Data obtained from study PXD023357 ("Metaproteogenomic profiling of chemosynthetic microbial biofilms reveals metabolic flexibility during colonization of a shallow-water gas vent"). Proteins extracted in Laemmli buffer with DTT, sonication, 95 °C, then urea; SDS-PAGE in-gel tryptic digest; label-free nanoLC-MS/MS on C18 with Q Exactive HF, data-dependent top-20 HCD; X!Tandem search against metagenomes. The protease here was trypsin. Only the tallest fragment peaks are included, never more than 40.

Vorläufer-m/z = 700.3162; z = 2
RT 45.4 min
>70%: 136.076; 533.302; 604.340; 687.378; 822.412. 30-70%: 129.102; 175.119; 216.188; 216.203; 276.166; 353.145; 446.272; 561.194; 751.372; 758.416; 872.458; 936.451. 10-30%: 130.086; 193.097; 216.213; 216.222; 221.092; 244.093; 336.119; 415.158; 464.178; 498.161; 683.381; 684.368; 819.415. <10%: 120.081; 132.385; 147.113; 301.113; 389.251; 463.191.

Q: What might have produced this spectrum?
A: YGDQNAM[+15.9949]ASGITR
P(correct): 85%
Also possible: YGDQNAM[+15.9949]ASGLTR 10%
I/L variants: identical fragment masses.

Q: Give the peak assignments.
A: 136.076 (imm Y); 175.119 (y1); 193.097 (a2); 221.092 (b2); 244.093 (DQ internal); 276.166 (y2); 301.113 (GDQ internal); 336.119 (b3); 389.251 (y3); 415.158 (GDQN internal); 446.272 (y4); 464.178 (b4); 533.302 (y5); 561.194 (b5-NH3); 604.340 (y6); 687.378 (y7-CH4SO); 751.372 (y7); 758.416 (y8-CH4SO); 822.412 (y8); 872.458 (y9-CH4SO); 936.451 (y9)

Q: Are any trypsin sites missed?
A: The peptide contains none.

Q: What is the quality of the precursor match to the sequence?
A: Theoretical m/z 700.3172; mass error -1.4 ppm.

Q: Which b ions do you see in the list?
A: b2, b3 and b4.

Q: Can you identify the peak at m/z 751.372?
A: At m/z 751.372: y7, corresponding to the last 7 residues (MASGITR), charge 1+.